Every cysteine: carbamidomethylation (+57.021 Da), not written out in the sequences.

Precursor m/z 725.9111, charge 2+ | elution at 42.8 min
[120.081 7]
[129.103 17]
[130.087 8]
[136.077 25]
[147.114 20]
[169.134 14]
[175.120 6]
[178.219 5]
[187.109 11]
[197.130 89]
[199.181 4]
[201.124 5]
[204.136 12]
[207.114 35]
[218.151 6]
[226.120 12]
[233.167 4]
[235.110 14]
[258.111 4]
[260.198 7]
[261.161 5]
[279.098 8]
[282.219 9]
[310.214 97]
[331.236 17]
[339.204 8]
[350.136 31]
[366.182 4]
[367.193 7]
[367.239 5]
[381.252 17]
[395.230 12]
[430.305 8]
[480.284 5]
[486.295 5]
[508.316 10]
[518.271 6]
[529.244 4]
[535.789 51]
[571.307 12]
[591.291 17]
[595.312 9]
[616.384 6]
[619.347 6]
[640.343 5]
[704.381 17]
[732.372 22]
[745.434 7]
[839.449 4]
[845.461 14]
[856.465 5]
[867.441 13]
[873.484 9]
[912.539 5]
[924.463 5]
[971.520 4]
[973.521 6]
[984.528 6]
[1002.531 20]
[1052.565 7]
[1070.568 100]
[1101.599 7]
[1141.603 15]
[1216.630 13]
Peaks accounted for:
147.11,y1 +K
204.14,y2 +G
480.28,y4 +LY
595.31,y5 +D
732.37,y6 +H
845.46,y7 +I
973.52,y8 +Q
1070.57,y9 +P
535.79,y9++
1141.60,y10 +A
571.31,y10++
197.13,b2 +(+26)-LG
310.21,b3 +L
381.25,b4 +A
129.10,y1-H2O
130.09,y1-NH3
187.11,y2-NH3
1052.57,y9-H2O
169.13,a2
282.22,a3
226.12,internal PQ
339.20,internal PQI
366.18,internal IHD
529.24,internal HDLY
591.29,internal PQIHD
704.38,internal PQIHDL
136.08,immonium Y
Putative peptide: (+26)-LGLAPQIHDLYGK
Conf.: 90%
Competing matches: n/a
Calculated mass: 1449.7980 Da; Error: +6.6 ppm; Stretches of unproven order: L1-G2, L10-Y11

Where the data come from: Mass spectrometer Orbitrap Fusion ETD, fragmentation HCD. Sample: chemically synthesised peptides.